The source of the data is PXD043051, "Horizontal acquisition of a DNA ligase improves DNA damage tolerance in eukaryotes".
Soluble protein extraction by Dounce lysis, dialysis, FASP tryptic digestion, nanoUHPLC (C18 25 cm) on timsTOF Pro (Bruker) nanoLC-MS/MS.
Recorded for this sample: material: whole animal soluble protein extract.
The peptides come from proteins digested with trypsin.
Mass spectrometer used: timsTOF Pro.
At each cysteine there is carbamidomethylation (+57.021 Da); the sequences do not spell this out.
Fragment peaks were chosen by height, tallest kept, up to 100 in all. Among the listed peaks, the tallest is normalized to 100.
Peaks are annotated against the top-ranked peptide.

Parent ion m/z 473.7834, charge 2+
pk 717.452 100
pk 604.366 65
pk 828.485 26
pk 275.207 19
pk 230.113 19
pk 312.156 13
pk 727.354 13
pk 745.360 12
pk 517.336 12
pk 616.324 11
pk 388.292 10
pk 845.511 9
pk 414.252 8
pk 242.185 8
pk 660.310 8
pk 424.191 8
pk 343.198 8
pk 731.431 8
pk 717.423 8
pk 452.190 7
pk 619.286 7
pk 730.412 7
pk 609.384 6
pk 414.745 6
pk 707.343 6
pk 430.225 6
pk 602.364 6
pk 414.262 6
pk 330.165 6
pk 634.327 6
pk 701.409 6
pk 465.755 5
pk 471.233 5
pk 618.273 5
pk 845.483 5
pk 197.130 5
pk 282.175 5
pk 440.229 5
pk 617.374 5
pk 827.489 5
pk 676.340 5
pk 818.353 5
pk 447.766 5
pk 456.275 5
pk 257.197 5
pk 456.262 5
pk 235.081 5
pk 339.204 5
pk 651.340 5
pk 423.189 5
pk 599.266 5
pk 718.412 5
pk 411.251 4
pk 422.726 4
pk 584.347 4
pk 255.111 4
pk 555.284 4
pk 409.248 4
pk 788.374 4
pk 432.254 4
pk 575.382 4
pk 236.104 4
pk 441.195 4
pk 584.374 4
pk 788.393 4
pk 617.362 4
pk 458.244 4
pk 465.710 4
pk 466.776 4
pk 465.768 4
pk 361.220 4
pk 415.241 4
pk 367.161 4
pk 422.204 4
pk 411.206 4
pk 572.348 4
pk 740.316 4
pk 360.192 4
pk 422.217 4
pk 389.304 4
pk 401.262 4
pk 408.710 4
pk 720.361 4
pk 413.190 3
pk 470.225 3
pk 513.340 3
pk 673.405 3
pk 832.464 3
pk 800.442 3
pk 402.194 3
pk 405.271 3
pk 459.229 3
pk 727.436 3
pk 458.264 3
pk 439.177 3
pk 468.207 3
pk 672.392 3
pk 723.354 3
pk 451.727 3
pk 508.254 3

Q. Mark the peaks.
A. 275.207 [y2 +KK], 388.292 [y3 +L], 517.336 [y4 +E], 604.366 [y5 +S], 717.452 [y6 +I], 845.511 [y7 +Q], 230.113 [b2 +TQ], 343.198 [b3 +I], 430.225 [b4 +S], 257.197 [y2-H2O], 828.485 [y7-NH3], 414.252 [y7-H2O++], 414.745 [y7-NH3++], 242.185 [internal LK], 312.156 [internal ISE-H2O], 330.165 [internal ISE], 458.264 [internal SELK]

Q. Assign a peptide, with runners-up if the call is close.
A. TQISELKK
Estimated probability: 0.99
Lower-ranked matches: n/a

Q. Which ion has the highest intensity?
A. m/z 717.452: y6, the last 6 residues (ISELKK), charge 1+.